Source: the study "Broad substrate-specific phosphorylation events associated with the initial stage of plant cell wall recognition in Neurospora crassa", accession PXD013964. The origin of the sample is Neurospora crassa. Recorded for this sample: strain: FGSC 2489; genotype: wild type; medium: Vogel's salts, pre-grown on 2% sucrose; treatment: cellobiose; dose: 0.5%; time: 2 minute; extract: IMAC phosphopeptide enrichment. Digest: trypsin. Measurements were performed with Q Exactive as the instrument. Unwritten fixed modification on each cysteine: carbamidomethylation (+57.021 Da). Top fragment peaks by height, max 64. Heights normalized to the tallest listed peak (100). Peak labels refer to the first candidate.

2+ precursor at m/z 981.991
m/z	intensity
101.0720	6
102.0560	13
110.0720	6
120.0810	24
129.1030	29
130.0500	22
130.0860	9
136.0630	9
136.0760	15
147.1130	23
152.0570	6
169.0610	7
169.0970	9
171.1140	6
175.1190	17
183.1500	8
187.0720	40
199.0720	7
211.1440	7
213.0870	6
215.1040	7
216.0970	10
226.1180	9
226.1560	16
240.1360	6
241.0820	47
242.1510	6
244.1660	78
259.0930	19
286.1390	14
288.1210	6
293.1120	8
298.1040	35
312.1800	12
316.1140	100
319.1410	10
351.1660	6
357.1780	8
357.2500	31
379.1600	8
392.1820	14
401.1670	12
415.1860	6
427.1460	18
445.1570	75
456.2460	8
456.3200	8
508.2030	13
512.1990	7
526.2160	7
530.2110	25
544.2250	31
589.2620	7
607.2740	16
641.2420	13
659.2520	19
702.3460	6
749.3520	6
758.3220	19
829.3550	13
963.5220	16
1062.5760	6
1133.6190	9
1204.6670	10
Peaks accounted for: 147.1130 (y1+ +K); 1062.5760 (y10+); 1133.6190 (y11+ +A); 1204.6670 (y12+ +A); 241.0820 (b2+ +[Gln->pyro-Glu]-QE); 298.1040 (b3+ +G); 129.1030 (y1-H2O+); 130.0860 (y1-NH3+); 213.0870 (a2+); 101.0720 (immonium Q); 102.0560 (immonium E); 120.0810 (immonium F)
Peptide call: [Gln->pyro-Glu]-QEGSIGFGAAGDVVVFAVEK
Est. probability: 0.75
Other contenders: IGDEYFTFLTKCKDPK picked at isotope +1 (prob. 0.05)